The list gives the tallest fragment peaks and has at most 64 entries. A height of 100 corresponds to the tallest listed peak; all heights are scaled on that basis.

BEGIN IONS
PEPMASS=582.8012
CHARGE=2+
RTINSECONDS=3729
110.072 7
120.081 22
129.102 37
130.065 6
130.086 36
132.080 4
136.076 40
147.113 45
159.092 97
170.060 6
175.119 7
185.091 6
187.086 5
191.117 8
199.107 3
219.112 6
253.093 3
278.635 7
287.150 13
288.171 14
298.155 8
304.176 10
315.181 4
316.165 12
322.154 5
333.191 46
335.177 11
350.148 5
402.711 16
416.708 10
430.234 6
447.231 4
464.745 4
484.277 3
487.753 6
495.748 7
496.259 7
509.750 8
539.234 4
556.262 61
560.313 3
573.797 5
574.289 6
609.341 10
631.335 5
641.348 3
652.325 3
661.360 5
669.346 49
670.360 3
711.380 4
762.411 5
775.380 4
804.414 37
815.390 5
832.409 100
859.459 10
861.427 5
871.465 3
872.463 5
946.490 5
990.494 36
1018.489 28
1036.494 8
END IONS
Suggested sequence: FRHDLYWK, probable, 95%
PTMs: none; Formula: C57H77N15O12; Error: +0.2 ppm; Cleavages seen: 5 of 7; From protein: Sucrase-isomaltase, intestinal (Sis, F8VQM5); Protein's organism: Mus musculus; Stretches of unproven order: F1-R2, H3-D4
Assignments:
147.113	y1
333.191	y2
496.259	y3
609.341	y4
861.427	y6
304.176	b2
556.262	b4
278.635	b4²⁺
669.346	b5
335.177	b5²⁺
832.409	b6
416.708	b6²⁺
1018.489	b7
509.750	b7²⁺
129.102	y1-H2O
130.086	y1-NH3
315.181	y2-H2O
316.165	y2-NH3
287.150	b2-NH3
539.234	b4-NH3
652.325	b5-NH3
815.390	b6-NH3
641.348	a5
804.414	a6
990.494	a7
573.797	parent-H2O²⁺
574.289	parent-NH3²⁺
253.093	int. HD
322.154	int. YW-CO
350.148	int. YW
110.072	imm H
120.081	imm F
136.076	imm Y
159.092	imm W

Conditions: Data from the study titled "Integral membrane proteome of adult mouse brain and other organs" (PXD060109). The sample comes from Mus musculus. Sample details: genotype: wild type; material: intestine; extract: integral membrane fraction (carbonate-extracted); time: adult. Protease for the digest: trypsin.